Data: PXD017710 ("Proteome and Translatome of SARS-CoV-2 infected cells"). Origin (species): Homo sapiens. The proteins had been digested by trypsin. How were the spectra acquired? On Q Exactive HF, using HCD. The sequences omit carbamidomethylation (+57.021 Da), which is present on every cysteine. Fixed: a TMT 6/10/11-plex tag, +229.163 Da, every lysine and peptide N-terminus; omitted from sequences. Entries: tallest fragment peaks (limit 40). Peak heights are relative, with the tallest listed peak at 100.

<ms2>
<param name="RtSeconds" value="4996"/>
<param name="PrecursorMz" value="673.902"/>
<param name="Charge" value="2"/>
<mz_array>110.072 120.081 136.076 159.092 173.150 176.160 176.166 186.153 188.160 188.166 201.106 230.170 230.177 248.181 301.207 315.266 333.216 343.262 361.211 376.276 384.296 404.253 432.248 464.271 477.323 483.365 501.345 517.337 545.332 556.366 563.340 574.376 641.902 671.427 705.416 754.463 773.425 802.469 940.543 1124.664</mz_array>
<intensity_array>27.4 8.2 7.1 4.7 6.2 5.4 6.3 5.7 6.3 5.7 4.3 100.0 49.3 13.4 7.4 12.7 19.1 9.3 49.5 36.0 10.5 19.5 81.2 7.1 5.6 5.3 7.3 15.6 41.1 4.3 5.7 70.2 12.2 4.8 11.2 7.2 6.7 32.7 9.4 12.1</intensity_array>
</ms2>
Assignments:
ion	m/z
y1	376.276
y2	477.323
y3	574.376
y4	705.416
y5	802.469
b1	361.211
b2	432.248
b3	545.332
b5	773.425
y3-H2O	556.366
a1	333.216
a2	404.253
a3	517.337
cleaved tag	230.170
Peptide call: MALPMPTK - 0.99
Modifications: only the fixed ones; Molecular formula: C55[13C]8H109N11[15N]2O14S2; Explained intensity: 65%; Taxon: Homo sapiens; Precursor neutral mass: 1345.789 Da